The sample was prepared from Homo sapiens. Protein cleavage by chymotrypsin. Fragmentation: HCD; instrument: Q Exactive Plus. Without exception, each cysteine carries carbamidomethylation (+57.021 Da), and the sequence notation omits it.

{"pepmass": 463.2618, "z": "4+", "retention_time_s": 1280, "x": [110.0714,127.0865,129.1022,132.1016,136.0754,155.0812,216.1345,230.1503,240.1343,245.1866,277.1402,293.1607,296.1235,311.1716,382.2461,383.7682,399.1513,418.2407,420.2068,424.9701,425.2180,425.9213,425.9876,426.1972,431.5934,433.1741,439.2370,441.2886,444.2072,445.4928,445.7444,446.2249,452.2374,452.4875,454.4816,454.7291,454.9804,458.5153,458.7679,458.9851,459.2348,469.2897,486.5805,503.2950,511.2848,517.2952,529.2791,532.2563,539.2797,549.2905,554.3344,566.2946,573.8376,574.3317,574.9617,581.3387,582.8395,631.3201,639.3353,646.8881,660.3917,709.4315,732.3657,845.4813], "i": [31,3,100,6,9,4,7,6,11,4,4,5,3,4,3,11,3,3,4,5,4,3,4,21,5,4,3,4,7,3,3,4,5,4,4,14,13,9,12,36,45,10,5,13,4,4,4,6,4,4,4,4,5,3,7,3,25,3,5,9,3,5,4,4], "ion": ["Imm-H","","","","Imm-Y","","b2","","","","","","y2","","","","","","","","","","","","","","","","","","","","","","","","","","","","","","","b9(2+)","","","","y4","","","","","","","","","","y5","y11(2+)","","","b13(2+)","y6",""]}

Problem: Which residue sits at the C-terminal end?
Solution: Tyrosine [Y].

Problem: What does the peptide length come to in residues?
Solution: 16 residues in total.

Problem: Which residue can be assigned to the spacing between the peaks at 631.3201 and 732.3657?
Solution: Taking the difference yields 101.0456, in agreement with threonine (T), residue mass 101.0477.

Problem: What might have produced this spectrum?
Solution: SKTKKPPTHITVVHNY 99%

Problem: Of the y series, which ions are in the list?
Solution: y2, y4, y5, y6 and y11.

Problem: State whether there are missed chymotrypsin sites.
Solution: None present.

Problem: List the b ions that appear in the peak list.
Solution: b2, b9 and b13.